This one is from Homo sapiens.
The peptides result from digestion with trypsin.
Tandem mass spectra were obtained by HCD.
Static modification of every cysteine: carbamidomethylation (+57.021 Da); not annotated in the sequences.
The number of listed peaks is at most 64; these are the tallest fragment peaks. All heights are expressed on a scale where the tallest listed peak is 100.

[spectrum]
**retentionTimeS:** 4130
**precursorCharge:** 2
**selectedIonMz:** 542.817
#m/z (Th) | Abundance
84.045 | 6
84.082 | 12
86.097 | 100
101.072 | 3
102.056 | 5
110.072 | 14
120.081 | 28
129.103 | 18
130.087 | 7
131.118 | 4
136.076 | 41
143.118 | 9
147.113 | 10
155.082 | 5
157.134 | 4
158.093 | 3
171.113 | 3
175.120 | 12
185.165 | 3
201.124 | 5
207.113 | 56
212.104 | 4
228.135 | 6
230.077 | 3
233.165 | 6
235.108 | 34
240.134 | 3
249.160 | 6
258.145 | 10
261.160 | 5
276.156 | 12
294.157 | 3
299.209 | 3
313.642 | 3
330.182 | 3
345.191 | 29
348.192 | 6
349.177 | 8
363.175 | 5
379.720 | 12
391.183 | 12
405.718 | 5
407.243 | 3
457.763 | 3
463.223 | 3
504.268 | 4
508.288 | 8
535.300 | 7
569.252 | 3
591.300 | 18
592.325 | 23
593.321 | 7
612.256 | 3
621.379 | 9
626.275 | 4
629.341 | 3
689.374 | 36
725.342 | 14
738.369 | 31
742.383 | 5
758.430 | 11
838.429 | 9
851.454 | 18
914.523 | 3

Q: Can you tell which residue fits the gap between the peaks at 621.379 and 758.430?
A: The spacing comes out at 137.051. That corresponds to histidine (H), residue mass 137.059.

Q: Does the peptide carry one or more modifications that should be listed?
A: None.

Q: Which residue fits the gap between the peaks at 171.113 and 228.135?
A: Gap: 57.022 | Match: glycine (G) | Residue mass: 57.021

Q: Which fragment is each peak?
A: y1 at 175.120; y4 at 508.288; y5 at 621.379; y6 at 758.430; y6^2+ at 379.720; y8 at 914.523; y8^2+ at 457.763; b2 at 171.113; b3 at 228.135; y1-NH3 at 158.093; a2 at 143.118; int(GVH) at 294.157; int(LSF-H2O) at 330.182; int(LSF) at 348.192; int(LGVH) at 407.243; L/I immonium at 86.097; H immonium at 110.072; F immonium at 120.081

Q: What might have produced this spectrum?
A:
1. GLGVHLSFVR	99%
Likely co-fragmented peptide: LCSAHGVLVPGGFGVR, 3+, precursor 542.63. Ions: y5 at 535.300; b5 at 569.252; y6 at 592.325; b6 at 626.275; y7 at 689.374; b7 at 725.342; b8 at 838.429